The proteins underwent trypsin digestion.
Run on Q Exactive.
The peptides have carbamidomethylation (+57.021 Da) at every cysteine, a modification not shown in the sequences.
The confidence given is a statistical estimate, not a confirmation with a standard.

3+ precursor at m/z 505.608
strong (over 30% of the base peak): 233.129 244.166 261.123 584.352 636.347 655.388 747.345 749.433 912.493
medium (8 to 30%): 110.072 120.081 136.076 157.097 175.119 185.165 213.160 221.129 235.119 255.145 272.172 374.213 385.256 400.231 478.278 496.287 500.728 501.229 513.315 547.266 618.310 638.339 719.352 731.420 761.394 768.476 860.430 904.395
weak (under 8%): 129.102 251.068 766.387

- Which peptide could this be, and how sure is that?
  RTMTGAEIAAQLPR, 0.99

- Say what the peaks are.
  b7 = 747.345 | y6 = 655.388 | y5 = 584.352 | y4 = 513.315 | y2 = 272.172 | b5 = 547.266 | b8 = 860.430 | y1 = 175.119 | y3 = 385.256 | y2-NH3 = 255.145 | y7 = 768.476 | a7 = 719.352 | y4-NH3 = 496.287